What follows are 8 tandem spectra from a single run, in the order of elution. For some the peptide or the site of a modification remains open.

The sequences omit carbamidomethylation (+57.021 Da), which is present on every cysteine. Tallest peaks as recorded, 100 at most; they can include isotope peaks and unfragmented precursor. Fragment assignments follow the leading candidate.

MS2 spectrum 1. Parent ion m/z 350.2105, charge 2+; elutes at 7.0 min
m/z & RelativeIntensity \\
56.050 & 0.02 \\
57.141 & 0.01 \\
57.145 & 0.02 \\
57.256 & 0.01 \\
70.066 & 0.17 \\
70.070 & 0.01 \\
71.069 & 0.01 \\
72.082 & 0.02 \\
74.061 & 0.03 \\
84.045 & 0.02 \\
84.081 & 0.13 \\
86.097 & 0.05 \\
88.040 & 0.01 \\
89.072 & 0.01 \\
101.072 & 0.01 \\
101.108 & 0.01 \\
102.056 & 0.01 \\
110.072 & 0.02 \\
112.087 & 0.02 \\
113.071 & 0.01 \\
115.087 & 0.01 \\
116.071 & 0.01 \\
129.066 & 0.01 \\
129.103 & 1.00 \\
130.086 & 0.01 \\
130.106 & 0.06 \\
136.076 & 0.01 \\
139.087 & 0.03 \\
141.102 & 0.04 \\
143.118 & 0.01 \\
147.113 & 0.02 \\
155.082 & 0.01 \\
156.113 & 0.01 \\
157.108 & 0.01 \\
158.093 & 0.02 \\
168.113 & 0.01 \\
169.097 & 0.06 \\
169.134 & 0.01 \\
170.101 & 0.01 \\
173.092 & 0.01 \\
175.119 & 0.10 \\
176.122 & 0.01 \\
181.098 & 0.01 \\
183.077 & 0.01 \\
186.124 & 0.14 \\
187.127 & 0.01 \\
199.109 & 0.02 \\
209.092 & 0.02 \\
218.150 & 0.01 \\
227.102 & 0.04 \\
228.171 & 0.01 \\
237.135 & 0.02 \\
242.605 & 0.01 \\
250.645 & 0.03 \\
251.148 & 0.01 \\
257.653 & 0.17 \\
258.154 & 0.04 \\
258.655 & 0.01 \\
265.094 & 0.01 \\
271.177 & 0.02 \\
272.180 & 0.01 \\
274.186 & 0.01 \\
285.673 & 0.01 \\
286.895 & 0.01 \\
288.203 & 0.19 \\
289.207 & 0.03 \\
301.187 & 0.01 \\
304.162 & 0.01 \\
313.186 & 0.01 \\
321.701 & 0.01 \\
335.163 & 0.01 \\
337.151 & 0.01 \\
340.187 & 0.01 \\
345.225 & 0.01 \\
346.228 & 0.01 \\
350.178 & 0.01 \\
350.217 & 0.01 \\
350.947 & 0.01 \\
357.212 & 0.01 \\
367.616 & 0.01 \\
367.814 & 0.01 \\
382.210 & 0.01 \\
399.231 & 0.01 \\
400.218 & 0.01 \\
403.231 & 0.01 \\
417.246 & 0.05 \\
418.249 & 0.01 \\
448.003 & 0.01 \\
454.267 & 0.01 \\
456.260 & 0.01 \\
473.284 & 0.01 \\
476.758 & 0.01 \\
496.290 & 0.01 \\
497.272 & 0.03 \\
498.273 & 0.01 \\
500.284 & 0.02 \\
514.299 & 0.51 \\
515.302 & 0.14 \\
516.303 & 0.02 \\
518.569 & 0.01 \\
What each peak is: no ion series assigned
Potential peptides: no confident match

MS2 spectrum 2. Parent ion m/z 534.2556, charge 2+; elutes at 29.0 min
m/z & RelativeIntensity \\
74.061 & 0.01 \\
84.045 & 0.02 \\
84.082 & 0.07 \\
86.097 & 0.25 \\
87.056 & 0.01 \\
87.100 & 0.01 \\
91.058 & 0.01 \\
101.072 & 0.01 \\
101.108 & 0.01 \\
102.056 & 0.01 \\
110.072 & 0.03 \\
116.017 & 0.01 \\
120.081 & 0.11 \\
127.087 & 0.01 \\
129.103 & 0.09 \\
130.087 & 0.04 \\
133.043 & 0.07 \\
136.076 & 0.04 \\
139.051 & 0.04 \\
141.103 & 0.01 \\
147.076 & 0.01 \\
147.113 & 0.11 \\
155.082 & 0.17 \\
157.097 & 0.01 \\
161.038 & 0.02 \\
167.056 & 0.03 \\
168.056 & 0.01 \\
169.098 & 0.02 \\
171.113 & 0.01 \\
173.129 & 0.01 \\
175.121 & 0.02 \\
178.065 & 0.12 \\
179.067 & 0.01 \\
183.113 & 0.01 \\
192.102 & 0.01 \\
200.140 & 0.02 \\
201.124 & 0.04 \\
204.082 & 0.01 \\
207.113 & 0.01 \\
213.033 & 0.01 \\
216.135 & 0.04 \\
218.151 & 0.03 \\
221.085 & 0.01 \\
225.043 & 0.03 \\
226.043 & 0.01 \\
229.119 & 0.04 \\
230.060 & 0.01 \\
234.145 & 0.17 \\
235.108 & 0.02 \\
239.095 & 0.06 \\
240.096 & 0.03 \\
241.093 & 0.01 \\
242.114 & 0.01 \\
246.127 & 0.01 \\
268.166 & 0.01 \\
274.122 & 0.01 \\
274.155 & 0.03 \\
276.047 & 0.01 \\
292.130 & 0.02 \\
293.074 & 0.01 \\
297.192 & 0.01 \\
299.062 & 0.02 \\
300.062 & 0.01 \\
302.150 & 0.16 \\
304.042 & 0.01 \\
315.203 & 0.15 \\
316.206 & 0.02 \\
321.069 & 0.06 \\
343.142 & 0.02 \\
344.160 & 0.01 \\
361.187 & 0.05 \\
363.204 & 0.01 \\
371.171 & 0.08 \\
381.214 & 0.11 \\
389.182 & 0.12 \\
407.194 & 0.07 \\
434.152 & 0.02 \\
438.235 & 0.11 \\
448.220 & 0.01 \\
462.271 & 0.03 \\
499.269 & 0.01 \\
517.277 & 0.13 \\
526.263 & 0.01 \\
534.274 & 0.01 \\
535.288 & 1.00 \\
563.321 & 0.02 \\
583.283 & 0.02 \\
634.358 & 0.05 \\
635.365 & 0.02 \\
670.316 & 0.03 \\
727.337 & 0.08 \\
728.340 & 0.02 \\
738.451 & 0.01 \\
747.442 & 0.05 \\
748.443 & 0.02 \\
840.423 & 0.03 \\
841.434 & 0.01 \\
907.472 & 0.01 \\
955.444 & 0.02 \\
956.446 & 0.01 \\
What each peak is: y1 +K at 147.11 | y2 +A at 218.15 | y3 +P at 315.20 | y4 +F at 462.27 | y5 +T at 563.32 | y6 +A at 634.36 | y7 +L at 747.44 | y8 +C at 907.47 | b2 +CC at 321.07 | b3 +L at 434.15 | y1-H2O at 129.10 | y1-NH3 at 130.09 | y2-H2O at 200.14 | y2-NH3 at 201.12 | y3-H2O at 297.19 | a1 at 133.04 | a2 at 293.07 | imm(T) at 74.06 | imm(K-NH3) at 84.08 | imm(L/I) at 86.10 | imm(K) at 101.11 | imm(F) at 120.08 | imm(L/I) isotope at 87.10 | y3 isotope at 316.21 | y6 isotope at 635.37 | y7 isotope at 748.44
Potential peptides: {"CCLATFPAK": "99%"}

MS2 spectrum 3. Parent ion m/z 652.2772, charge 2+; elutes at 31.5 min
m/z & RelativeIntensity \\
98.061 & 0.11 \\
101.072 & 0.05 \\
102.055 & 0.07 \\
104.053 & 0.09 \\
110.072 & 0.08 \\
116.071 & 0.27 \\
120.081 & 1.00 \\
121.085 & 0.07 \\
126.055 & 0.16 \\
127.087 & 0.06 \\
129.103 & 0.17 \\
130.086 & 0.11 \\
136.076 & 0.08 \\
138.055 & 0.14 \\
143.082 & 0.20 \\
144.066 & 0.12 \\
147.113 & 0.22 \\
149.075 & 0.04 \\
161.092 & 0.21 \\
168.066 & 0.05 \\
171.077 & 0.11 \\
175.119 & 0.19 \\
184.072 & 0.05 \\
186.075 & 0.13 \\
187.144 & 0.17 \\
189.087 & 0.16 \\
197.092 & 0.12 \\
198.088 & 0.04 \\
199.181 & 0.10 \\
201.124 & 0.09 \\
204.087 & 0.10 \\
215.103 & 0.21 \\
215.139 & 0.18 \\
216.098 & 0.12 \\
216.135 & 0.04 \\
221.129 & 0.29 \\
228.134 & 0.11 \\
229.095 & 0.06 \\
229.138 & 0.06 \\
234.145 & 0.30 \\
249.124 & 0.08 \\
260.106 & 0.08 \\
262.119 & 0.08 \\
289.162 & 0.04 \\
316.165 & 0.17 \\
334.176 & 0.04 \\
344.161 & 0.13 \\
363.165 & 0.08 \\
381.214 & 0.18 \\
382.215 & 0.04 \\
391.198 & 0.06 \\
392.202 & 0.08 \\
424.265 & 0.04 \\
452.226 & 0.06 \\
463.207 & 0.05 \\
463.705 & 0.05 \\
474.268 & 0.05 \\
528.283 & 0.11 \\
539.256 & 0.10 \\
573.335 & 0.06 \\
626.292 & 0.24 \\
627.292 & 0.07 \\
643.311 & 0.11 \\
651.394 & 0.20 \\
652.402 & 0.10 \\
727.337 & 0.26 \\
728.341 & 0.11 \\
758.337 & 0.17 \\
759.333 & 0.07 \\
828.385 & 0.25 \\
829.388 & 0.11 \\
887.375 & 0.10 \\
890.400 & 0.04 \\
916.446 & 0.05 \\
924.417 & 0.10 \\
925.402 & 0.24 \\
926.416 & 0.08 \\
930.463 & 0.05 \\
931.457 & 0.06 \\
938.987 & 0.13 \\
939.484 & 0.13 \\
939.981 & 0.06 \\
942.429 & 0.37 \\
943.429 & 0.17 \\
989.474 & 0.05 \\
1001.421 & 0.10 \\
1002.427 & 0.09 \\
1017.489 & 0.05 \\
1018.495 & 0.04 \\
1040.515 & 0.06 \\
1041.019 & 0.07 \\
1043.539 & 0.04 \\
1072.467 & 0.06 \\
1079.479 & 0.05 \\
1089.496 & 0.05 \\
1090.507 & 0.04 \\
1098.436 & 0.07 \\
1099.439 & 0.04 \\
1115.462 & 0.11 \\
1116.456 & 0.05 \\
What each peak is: y1 +K at 147.11 | y2 +S at 234.15 | y3 +F at 381.21 | y4 +F at 528.28 | y5 +D at 643.31 | y6 +D at 758.34 | y7 +E at 887.38 | y8 +N at 1001.42 | y9 +N at 1115.46 | b2 +ST at 189.09 | y1-H2O at 129.10 | y1-NH3 at 130.09 | y2-H2O at 216.14 | y9-NH3 at 1098.44 | b2-H2O at 171.08 | a2 at 161.09 | imm(E) at 102.06 | imm(F) at 120.08 | imm(F) isotope at 121.09 | y3 isotope at 382.22 | y8 isotope at 1002.43 | y9-NH3 isotope at 1099.44 | y9 isotope at 1116.46
Potential peptides: {"STNNEDDFFSK": "99%"}
Likely interfering peptide: MQLGNADVPTTR, 2+, precursor 651.83. Ions: y1 at 175.12 | b2 at 260.11 | y4 at 474.27 | y5 at 573.34 | b8 at 829.39 | y9 at 930.46

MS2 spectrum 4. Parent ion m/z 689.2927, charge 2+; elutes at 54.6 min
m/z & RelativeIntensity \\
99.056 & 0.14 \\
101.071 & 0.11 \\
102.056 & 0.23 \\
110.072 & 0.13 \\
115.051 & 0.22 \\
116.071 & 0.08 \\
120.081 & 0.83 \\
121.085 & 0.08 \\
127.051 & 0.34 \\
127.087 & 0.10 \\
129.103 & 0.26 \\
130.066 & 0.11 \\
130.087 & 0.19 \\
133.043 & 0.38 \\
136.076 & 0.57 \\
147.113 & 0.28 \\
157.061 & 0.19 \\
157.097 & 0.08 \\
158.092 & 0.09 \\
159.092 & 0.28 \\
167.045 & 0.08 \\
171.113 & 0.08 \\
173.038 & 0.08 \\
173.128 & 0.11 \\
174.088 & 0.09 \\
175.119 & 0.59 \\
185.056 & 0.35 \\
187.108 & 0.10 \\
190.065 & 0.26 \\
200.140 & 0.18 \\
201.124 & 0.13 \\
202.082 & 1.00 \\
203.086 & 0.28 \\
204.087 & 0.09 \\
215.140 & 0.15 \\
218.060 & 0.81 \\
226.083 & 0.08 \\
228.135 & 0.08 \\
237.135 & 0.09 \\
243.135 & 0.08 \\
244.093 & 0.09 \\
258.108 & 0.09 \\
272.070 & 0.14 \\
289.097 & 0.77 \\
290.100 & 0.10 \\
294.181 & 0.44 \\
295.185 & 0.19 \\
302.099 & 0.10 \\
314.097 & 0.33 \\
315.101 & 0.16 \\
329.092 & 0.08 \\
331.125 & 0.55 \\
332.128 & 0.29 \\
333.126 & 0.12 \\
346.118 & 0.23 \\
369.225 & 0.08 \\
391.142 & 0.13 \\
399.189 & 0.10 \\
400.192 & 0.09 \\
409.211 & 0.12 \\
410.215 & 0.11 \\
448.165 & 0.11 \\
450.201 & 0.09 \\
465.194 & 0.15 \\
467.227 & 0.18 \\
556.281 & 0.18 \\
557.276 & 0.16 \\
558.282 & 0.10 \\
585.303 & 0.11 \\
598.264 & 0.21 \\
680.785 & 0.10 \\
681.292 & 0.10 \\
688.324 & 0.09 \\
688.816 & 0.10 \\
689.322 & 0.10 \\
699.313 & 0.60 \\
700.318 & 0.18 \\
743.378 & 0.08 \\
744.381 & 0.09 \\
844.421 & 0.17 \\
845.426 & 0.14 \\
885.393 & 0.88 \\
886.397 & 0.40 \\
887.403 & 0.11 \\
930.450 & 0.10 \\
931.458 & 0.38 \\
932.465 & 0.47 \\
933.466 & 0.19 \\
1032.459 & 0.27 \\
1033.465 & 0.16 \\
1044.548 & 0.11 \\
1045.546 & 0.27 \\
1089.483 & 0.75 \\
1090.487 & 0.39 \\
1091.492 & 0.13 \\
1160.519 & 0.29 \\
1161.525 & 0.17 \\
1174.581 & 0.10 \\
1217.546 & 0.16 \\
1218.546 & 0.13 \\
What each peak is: y1 +R at 175.12 | y3 +YE at 467.23 | y4 +M at 598.26 | y5 +T at 699.31 | y6 +W at 885.39 | y7 +F at 1032.46 | y8 +G at 1089.48 | y9 +A at 1160.52 | y10 +G at 1217.55 | b2 +CG at 218.06 | b3 +A at 289.10 | b4 +G at 346.12 | y1-NH3 at 158.09 | y3-NH3 at 450.20 | a1 at 133.04 | a2 at 190.07 | imm(E) at 102.06 | imm(F) at 120.08 | imm(Y) at 136.08 | imm(W) at 159.09 | imm(F) isotope at 121.09 | b3 isotope at 290.10 | y5 isotope at 700.32 | y6 isotope at 886.40 | y6 2nd isotope at 887.40 | y7 isotope at 1033.47 | y8 isotope at 1090.49 | y8 2nd isotope at 1091.49 | y9 isotope at 1161.53 | y10 isotope at 1218.55
Potential peptides: {"CGAGFWTMYER": "99%"}

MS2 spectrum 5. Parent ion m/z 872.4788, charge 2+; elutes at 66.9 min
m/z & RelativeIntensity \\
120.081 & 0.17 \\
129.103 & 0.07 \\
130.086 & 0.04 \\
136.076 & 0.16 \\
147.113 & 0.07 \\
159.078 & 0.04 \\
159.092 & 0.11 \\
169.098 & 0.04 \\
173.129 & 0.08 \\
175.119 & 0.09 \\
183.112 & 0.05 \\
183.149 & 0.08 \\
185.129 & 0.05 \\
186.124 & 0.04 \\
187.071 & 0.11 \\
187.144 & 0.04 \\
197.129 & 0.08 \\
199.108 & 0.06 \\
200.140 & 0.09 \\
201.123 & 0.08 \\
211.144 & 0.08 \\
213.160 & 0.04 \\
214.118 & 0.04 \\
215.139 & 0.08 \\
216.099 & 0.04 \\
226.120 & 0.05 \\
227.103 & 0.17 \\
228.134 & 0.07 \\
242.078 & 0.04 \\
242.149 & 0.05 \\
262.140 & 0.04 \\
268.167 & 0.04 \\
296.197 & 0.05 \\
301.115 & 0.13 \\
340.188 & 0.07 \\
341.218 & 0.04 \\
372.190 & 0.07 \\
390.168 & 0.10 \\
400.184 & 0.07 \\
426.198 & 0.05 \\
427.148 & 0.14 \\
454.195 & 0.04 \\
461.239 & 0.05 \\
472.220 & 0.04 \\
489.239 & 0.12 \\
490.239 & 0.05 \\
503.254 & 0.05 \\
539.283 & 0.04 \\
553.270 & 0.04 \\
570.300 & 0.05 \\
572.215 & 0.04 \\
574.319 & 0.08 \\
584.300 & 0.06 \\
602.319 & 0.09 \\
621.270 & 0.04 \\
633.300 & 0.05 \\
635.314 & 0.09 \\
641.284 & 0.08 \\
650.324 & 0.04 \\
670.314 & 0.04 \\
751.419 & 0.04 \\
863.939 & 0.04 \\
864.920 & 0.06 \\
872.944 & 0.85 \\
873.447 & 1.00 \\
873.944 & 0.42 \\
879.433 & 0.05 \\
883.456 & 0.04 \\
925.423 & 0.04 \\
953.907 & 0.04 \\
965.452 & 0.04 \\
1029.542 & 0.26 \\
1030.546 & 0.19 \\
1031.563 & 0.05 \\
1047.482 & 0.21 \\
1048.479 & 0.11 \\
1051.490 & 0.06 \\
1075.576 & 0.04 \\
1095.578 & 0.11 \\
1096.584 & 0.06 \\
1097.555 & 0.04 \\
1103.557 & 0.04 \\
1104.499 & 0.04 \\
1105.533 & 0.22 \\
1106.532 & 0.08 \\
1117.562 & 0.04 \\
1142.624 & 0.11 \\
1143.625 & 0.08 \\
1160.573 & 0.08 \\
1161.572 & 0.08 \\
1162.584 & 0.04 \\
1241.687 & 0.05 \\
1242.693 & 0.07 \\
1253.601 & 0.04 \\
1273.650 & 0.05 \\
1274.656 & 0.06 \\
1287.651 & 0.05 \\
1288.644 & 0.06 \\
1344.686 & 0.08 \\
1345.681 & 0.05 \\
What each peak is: y1 +K at 147.11 | y5 at 621.27 | y9 at 1029.54 | y10 +I at 1142.62 | y11 +V at 1241.69 | b2 +LP at 211.14 | b3 +E at 340.19 | b4 +Y at 503.25 | b5 +V at 602.32 | y1-H2O at 129.10 | y1-NH3 at 130.09 | b5-H2O at 584.30 | a2 at 183.15 | a5 at 574.32 | imm(Y) at 136.08 | y9 isotope at 1030.55 | y10 isotope at 1143.63 | y11 isotope at 1242.69
Potential peptides: {"LPEYVIPVVIEESEK": "99%"}

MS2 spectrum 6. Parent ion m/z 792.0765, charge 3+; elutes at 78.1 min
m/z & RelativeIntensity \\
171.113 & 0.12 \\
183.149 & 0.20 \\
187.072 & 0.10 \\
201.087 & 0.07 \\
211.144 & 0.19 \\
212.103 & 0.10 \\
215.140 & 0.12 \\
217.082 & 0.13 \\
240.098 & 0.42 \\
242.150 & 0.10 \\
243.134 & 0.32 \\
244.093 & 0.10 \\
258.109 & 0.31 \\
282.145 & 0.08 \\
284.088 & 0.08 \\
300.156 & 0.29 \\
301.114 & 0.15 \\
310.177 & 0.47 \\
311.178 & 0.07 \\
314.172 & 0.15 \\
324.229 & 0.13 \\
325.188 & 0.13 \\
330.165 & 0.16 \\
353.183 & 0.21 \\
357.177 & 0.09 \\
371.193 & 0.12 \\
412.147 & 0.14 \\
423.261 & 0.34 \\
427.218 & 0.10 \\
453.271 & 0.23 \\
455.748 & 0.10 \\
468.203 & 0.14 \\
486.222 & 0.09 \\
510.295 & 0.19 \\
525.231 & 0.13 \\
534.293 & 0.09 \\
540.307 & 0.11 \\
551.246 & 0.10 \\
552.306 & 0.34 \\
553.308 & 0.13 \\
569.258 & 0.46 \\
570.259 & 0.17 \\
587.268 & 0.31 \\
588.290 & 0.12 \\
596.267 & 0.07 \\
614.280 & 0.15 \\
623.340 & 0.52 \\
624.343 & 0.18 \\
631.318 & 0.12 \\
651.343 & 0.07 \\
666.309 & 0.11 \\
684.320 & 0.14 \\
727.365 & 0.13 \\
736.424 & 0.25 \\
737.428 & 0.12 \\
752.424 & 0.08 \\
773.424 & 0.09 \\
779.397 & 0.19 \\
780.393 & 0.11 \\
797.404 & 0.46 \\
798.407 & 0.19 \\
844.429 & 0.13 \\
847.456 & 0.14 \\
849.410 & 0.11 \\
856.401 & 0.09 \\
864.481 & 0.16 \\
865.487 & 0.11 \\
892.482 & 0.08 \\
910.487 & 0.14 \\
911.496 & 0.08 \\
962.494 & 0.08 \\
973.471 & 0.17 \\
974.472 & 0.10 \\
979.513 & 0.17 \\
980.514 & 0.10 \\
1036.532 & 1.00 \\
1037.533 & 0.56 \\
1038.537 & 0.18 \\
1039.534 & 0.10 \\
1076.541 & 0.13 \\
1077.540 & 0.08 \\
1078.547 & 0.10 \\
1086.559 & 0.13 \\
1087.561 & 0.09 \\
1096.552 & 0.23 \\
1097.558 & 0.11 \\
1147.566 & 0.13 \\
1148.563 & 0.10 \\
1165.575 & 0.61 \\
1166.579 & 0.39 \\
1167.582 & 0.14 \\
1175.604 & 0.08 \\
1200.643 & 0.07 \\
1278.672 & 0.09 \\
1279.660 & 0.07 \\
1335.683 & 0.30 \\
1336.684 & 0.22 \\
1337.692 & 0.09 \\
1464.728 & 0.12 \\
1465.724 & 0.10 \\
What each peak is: y2 +YK at 310.18 | y3 +L at 423.26 | y4 +E at 552.31 | y5 +A at 623.34 | y6 +L at 736.42 | y7 +Q at 864.48 | y8 +D at 979.51 | y9 +G at 1036.53 | y10 +E at 1165.58 | y12 +GL at 1335.68 | y13 +E at 1464.73 | b2 +EQ at 258.11 | b3 +I at 371.19 | b4 +D at 486.22 | b5 +T at 587.27 | b6 +P at 684.32 | b7 +I at 797.40 | b8 +L at 910.49 | b10 +EG at 1096.55 | y4-H2O at 534.29 | y7-NH3 at 847.46 | y10-H2O at 1147.57 | y11-NH3 2+ at 631.32 | b2-H2O at 240.10 | b3-H2O at 353.18 | b5-H2O at 569.26 | b6-H2O at 666.31 | b7-H2O at 779.40 | b8-H2O at 892.48 | b10-H2O at 1078.55 | int(GL) at 171.11 | int(PI-CO) at 183.15 | int(EG) at 187.07 | int(AE) at 201.09 | int(PI) at 211.14 | int(LE-CO) at 215.14 | int(DT) at 217.08 | int(QI) at 242.15 | int(LE) at 243.13 | int(DQ) at 244.09 | int(LEG-H2O) at 282.15 | int(LEG) at 300.16 | int(GDQ) at 301.11 | int(LAE) at 314.17 | int(PIL) at 324.23 | int(IDT) at 330.17 | int(QID) at 357.18 | int(IDTP) at 427.22 | int(PILE) at 453.27 | int(PILEG) at 510.30 | y2 isotope at 311.18 | y4 isotope at 553.31 | b5-H2O isotope at 570.26 | y5 isotope at 624.34 | y6 isotope at 737.43 | b7 isotope at 798.41 | y7 isotope at 865.49 | b8 isotope at 911.50 | y8 isotope at 980.51 | y9 isotope at 1037.53 | y9 2nd isotope at 1038.54 | y9 3rd isotope at 1039.53 | b10 isotope at 1097.56 | y10-H2O isotope at 1148.56 | y10 isotope at 1166.58 | y10 2nd isotope at 1167.58 | y12 isotope at 1336.68 | y12 2nd isotope at 1337.69 | y13 isotope at 1465.72
Potential peptides: {"EQIDTPILEGLEGDQLAELYK": "99%"}

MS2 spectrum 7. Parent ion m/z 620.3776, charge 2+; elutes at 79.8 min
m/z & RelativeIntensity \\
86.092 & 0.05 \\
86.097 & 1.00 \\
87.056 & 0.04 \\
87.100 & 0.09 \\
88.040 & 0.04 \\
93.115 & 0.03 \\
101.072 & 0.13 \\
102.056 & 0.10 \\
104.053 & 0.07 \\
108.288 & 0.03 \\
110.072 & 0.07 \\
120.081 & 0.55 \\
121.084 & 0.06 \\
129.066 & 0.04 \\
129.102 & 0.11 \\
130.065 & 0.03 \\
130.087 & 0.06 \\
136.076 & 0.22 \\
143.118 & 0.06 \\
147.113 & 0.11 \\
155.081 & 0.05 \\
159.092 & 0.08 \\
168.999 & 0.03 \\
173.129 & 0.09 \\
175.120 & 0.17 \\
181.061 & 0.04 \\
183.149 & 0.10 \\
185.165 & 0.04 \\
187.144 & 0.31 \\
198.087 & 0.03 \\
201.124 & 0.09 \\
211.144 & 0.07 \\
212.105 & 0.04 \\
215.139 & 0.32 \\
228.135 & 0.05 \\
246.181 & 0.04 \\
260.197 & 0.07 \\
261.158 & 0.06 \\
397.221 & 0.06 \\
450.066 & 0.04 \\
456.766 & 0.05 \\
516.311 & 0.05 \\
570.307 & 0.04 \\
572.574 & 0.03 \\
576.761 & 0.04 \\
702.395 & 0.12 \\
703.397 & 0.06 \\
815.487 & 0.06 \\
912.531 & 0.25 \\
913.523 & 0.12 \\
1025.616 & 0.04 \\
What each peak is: y1 +R at 175.12 | y4 +LID at 516.31 | y5 +W at 702.40 | y6 +L at 815.49 | y7 +P at 912.53 | y7 2+ at 456.77 | y8 +L at 1025.62 | b2 +TL at 215.14 | a2 at 187.14 | int(LP-CO) at 183.15 | int(LP) at 211.14 | int(PLW) at 397.22 | imm(L/I) at 86.10 | imm(D) at 88.04 | imm(W) at 159.09 | imm(L/I) isotope at 87.10 | y5 isotope at 703.40
Potential peptides: {"TLLPLWLIDR": "99%"}

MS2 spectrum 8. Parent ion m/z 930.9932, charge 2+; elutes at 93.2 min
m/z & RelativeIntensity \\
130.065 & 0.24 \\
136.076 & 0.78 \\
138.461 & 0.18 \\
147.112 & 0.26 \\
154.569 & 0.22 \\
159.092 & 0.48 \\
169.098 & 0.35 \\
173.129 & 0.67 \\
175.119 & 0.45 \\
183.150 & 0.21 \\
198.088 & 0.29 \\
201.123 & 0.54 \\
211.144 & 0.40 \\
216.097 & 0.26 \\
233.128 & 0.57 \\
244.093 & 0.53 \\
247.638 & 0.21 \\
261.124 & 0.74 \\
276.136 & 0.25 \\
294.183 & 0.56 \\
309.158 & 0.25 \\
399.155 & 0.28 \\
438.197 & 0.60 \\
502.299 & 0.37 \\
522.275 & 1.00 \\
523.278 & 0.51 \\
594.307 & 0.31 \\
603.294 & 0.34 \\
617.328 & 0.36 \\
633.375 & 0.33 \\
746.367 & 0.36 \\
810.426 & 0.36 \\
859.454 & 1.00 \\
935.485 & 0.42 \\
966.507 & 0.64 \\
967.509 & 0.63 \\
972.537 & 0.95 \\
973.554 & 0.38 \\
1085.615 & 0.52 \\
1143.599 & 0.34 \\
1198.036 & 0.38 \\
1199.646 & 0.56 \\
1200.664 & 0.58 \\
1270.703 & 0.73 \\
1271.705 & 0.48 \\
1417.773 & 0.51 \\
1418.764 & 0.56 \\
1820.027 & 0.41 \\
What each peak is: y1 +R at 175.12 | y4 +VVE at 502.30 | y5 +D at 617.33 | y6 +E at 746.37 | y7 +L at 859.45 | y8 +I at 972.54 | y9 +L at 1085.62 | y11 +AN at 1270.70 | y12 +F at 1417.77 | b2 +SI at 201.12 | a2 at 173.13 | y11 isotope at 1271.71
Potential peptides: {"SIDQFANLILEDVVER": "99%"}

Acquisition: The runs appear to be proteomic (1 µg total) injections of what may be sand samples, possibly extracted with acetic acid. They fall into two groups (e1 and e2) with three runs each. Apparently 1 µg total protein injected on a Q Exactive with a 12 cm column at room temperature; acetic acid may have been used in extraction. The digestion used trypsin. Fragmentation: HCD.